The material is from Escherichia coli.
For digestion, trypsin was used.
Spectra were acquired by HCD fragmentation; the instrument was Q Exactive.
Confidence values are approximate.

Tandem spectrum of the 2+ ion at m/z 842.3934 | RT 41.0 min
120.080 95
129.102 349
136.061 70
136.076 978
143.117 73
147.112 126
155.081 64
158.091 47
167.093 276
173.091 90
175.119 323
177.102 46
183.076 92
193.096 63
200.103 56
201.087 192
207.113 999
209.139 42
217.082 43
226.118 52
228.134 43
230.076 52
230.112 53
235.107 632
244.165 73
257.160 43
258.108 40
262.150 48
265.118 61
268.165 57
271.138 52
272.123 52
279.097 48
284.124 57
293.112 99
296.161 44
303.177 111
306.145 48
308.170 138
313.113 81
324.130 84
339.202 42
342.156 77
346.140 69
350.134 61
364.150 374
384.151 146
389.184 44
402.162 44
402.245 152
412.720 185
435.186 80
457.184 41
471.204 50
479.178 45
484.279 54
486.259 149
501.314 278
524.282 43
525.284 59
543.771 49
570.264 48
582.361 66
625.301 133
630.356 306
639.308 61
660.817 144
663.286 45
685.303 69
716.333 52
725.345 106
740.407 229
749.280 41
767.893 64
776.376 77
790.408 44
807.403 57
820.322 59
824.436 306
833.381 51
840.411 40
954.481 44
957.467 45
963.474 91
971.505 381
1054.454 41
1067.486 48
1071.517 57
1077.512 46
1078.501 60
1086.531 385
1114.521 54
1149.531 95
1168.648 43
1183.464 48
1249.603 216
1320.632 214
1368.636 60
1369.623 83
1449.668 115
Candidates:
  AYEAYDFH[Carbamidomethyl]EVVQR 90%
Theoretical neutral mass: 1682.7689 Da; Error: +2.0 ppm; Intensity explained: 66%; Protein match: Isoleucine--tRNA ligase (ileS, Q8XA49); Observed mass: 1682.772 Da; Residues whose order the peaks leave open: A1-Y2
Peak identities: 175.119 = y1, 303.177 = y2, 402.245 = y3, 501.314 = y4, 630.356 = y5, 824.436 = y6, 412.720 = y6^2, 971.505 = y7, 486.259 = y7^2, 1086.531 = y8, 543.771 = y8^2, 1249.603 = y9, 625.301 = y9^2, 1320.632 = y10, 660.817 = y10^2, 1449.668 = y11, 725.345 = y11^2, 235.107 = b2, 364.150 = b3, 435.186 = b4, 1183.464 = b9, 158.091 = y1-17, 807.403 = y6-17, 954.481 = y7-17, 716.333 = y11-18^2, 346.140 = b3-18, 207.113 = a2, 833.381 = precursor-18^2, 173.091 = internal EA-28, 183.076 = internal EA-18, 201.087 = internal EA, 228.134 = internal VQ, 265.118 = internal YE-28, 279.097 = internal YD, 293.112 = internal YE, 324.130 = internal H[Carbamidomethyl]E, 342.156 = internal FH[Carbamidomethyl], 350.134 = internal AYD, 457.184 = internal DFH[Carbamidomethyl], 479.178 = internal EAYD, 570.264 = internal FH[Carbamidomethyl]EV, 120.080 = immonium F, 136.076 = immonium Y